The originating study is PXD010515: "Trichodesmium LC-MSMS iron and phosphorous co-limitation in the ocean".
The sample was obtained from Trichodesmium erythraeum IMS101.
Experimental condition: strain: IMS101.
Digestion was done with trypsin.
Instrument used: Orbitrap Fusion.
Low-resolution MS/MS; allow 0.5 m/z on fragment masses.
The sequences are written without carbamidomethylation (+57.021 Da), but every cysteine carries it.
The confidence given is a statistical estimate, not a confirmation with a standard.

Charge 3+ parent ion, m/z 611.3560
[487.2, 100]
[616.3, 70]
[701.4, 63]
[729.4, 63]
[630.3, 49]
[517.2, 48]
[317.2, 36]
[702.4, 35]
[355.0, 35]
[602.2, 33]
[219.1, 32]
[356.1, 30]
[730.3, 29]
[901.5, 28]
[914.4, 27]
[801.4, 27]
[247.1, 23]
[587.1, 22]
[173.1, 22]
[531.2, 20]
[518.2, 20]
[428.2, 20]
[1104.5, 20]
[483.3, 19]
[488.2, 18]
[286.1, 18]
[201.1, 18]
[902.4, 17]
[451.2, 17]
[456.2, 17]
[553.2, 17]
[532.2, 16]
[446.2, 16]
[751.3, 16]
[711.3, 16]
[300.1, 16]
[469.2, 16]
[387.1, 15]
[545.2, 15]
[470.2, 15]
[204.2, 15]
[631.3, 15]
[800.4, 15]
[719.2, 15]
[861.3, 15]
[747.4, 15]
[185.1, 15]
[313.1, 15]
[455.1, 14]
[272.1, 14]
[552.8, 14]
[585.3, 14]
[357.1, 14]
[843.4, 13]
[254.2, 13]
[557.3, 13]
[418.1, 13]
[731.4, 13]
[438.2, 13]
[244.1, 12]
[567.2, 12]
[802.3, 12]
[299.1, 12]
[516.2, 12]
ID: VFLGTGTAIATVAIAELGK
Estimated probability: 99%
Modifications: none
Calculated mass: 1831.0455 Da
Precursor mass error: +0.4 ppm
Protein match: Extracellular solute-binding protein, family 1 (Tery_3377, Q10Z45)
Protein positions: 7-25
Species: Trichodesmium erythraeum
Residues whose order the peaks leave open: V1-F2, L3-A8
What each peak is: {"204.2": "y(2)", "219.1": "a(2)", "247.1": "b(2)", "317.2": "y(3)", "428.2": "y(4)-H2O", "446.2": "y(4)", "451.2": "y(9)²⁺", "487.2": "y(10)²⁺", "517.2": "y(5)", "557.3": "b(6)-H2O or b(12)-H2O²⁺", "602.2": "b(13)²⁺", "630.3": "y(6)", "631.3": "y(6) 13C", "701.4": "y(7)", "702.4": "y(7) 13C", "729.4": "b(8)-H2O", "730.3": "b(8)-H2O 13C", "747.4": "b(8)", "800.4": "y(8)", "843.4": "b(18)²⁺", "901.5": "y(9)", "902.4": "y(9) 13C"}